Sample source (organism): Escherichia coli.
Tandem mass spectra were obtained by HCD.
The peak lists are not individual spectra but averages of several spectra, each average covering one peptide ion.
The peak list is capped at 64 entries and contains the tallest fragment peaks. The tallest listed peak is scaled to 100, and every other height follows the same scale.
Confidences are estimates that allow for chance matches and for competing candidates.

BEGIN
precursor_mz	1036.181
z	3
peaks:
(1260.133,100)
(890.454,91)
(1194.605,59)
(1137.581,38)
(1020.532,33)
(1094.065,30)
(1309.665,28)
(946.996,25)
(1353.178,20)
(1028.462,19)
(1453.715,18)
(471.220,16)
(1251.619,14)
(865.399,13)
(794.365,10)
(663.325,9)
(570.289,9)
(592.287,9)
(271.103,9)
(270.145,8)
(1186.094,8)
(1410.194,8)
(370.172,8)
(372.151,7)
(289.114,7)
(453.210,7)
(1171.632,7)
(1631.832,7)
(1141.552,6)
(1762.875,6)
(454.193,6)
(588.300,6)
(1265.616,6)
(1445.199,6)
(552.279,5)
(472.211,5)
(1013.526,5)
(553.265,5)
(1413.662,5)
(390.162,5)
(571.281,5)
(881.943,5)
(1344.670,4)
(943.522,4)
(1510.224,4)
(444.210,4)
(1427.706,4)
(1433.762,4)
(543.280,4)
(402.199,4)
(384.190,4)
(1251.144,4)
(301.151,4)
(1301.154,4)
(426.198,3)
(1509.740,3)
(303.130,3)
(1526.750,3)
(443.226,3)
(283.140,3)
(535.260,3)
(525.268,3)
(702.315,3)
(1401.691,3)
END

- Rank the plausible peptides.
  VTSNSVMNSFFIPRLGSQIYAMAGMQTR
Probability: 0.99

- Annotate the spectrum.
  y5 at 592.287, y6 +A at 663.325, y7 +M at 794.365, y8 +A at 865.399, y9 +Y at 1028.462, y10 +I at 1141.552, y10++ at 571.281, y13 +GSQ at 1413.662, y14 +L at 1526.750, y16++ +PR at 890.454, y17++ +I at 946.996, y18++ +F at 1020.532, y19++ +F at 1094.065, y20++ +S at 1137.581, y21++ +N at 1194.605, y22++ +M at 1260.133, y23++ +V at 1309.665, y24++ +S at 1353.178, y25++ +N at 1410.194, y26++ +S at 1453.715, b4 at 402.199, b6 +SV at 588.300, y16-NH3 at 1762.875, y16-NH3++ at 881.943, y21-NH3++ at 1186.094, y23-NH3++ at 1301.154, y24-NH3++ at 1344.670, y25-NH3++ at 1401.691, y26-NH3++ at 1445.199, b3-H2O at 270.145, b4-H2O at 384.190, b5-H2O at 471.220, b6-H2O at 570.289, b7-NH3 at 702.315, int SNS-H2O at 271.103, int NSV-H2O at 283.140, int SNS at 289.114, int NSV at 301.151, int TSN at 303.130, int TSNS at 390.162